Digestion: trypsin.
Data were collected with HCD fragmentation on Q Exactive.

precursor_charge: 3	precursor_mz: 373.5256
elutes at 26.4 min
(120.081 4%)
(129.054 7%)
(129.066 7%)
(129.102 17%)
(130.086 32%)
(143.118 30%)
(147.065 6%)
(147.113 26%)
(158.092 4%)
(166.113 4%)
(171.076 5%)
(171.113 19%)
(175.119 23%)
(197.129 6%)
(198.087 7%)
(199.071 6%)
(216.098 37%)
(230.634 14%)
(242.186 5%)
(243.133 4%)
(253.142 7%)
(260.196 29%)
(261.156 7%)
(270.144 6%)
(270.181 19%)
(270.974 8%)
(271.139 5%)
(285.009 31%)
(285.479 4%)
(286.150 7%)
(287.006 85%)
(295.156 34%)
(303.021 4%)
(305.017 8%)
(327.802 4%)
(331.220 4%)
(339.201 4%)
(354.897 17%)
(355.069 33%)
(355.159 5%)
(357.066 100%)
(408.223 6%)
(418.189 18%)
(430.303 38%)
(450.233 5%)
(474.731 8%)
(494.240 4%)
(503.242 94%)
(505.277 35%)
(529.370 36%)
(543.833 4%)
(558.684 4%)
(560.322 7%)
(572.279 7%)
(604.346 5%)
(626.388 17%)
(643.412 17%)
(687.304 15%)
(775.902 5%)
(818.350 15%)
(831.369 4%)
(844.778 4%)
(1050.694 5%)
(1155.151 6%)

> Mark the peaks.
m/z 143.12: a2
m/z 158.09: y1-NH3
m/z 166.11: y2++
m/z 171.11: b2
m/z 175.12: y1
m/z 230.63: y3++
m/z 286.15: y4-H2O++
m/z 295.16: y4++
m/z 331.22: y2
m/z 418.19: y6++
m/z 474.73: y7++
m/z 494.24: y8-H2O++
m/z 503.24: y8++
m/z 572.28: y4-NH3
m/z 687.30: y5-NH3
m/z 818.35: y6-NH3

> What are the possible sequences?
IGIMDEERR
Estimated probability: 0.99

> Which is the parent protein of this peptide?
Malate synthase G (glcB, A0A2K8U9G9), residues 427 to 435.

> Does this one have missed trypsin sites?
n = 1; after R8.

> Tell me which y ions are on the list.
y1, y2, y3, y4, y6, y7 and y8.